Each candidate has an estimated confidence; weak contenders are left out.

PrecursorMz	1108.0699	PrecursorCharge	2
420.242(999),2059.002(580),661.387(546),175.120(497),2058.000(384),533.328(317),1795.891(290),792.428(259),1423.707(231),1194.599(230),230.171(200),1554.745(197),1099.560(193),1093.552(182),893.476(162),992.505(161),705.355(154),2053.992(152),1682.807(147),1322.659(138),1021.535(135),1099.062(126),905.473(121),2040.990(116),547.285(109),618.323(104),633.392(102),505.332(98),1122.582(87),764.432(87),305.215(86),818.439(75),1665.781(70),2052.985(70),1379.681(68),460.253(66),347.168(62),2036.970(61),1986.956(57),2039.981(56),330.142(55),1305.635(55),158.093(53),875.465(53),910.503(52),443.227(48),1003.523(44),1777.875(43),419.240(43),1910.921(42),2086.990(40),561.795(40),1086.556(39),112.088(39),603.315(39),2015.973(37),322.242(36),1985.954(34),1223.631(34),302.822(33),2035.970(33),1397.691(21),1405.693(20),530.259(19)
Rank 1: [TMTpro]-DIQMTQTTSSLSASLGDR
Probability: 99%
Calculated mass: 2214.1123 Da
Error: +5.9 ppm
Intensity explained: 75%
Bond coverage: 16 of 17
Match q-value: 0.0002
Labelled peaks: immonium R-NH3 at 112.088 | y1-NH3 at 158.093 | y1 at 175.120 | whole tag at 305.215 | y3-NH3 at 330.142 | y3 at 347.168 | b1 at 420.242 | y4-NH3 at 443.227 | y4 at 460.253 | a2 at 505.332 | y5-NH3 at 530.259 | b2 at 533.328 | y5 at 547.285 | y6 at 618.323 | a3 at 633.392 | b3 at 661.387 | y7 at 705.355 | a4 at 764.432 | b4 at 792.428 | y8 at 818.439 | b5-H2O at 875.465 | b5 at 893.476 | y9 at 905.473 | y10 at 992.505 | b6-H2O at 1003.523 | b6 at 1021.535 | y11 at 1093.552 | precursor-H2O++ at 1099.062 | precursor-NH3++ at 1099.560 | b7 at 1122.582 | y12 at 1194.599 | b8 at 1223.631 | y13-NH3 at 1305.635 | y13 at 1322.659 | b10-H2O at 1379.681 | b10 at 1397.691 | y14-H2O at 1405.693 | y14 at 1423.707 | y15 at 1554.745 | y16-NH3 at 1665.781 | y16 at 1682.807 | y17-H2O at 1777.875 | y17 at 1795.891

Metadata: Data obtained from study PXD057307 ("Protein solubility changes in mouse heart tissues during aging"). The sample was obtained from Mus musculus. Conditions of this sample: material: heart tissue; fraction: 31. Digested with trypsin. The spectra come from Q Exactive HF, and fragmentation was by HCD.